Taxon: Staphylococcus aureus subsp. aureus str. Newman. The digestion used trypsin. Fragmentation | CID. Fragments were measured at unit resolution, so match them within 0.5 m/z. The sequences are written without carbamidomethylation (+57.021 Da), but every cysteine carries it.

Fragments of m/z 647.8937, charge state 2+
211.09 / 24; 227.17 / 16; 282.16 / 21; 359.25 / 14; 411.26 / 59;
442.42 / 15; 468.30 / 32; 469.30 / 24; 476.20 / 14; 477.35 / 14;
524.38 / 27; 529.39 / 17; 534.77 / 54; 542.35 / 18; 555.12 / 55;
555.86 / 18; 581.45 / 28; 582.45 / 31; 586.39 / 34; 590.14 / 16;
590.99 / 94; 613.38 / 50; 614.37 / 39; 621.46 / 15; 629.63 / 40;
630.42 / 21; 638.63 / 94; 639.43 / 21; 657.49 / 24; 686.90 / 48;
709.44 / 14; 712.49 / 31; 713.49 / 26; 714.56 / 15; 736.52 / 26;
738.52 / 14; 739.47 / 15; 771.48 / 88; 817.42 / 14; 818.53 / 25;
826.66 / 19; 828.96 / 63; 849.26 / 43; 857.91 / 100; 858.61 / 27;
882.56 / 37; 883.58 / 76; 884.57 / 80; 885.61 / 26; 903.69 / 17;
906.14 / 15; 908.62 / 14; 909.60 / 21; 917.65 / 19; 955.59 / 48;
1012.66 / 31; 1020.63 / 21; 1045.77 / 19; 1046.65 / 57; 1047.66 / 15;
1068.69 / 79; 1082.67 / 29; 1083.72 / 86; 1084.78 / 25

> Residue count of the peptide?
Residue count: 13.

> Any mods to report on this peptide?
Yes, modified as follows: a heavy SILAC label on K13.

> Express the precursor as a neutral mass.
The expression (m/z − 1.00728) × 2 evaluates to 1293.773 Da.

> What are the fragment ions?
b2: 227.17
b4: 411.26
y4: 442.42
b5: 524.38
y5: 529.39
y6: 586.39
b6-NH3: 621.46
y7: 657.49
b7: 709.44
a8: 738.52
y8: 771.48
y9: 884.57
y9 13C: 885.61
y10: 955.59
y11: 1068.69

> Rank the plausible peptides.
LILAINAGSSSLK(+8)
Assignment confidence: 0.99
Alternative assignments: nothing close